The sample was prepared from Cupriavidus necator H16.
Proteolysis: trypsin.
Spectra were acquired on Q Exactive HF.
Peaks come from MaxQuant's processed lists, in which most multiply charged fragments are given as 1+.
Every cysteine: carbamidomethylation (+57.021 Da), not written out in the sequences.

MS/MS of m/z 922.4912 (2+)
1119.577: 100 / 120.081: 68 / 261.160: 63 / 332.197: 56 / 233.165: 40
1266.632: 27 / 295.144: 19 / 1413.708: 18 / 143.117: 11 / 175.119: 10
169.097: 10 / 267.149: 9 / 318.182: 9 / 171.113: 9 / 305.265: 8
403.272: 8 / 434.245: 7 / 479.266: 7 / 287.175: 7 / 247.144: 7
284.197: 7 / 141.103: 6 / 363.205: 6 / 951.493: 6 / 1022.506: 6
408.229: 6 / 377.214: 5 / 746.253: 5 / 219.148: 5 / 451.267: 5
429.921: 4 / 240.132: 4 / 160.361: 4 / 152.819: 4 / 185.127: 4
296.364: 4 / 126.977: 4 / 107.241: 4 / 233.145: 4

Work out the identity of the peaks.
{"175.12": "y1 +R", "377.21": "y3 +TT", "951.49": "y8", "1119.58": "y10 +PA", "1413.71": "y12 +FF", "261.16": "b2 +FL", "332.20": "b3 +A", "233.17": "a2", "141.10": "PA-CO internal", "143.12": "AV-CO internal", "169.10": "PA internal", "171.11": "AV internal", "185.13": "LA internal", "219.15": "VF-CO internal", "240.13": "PAA internal", "247.14": "VF internal", "267.15": "FF-CO internal", "284.20": "LAV internal", "295.14": "FF internal", "318.18": "AVF internal", "120.08": "Imm-F"}

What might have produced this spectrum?
FLAVFFPAAEFQVTTR
Posterior probability: 99%

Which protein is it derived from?
DNA topoisomerase (topB, Q0K5G1), residues 413 to 428.

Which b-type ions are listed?
b2 and b3.

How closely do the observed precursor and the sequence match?
Compared with the calculated m/z (922.4907), the error amounts to +0.5 ppm.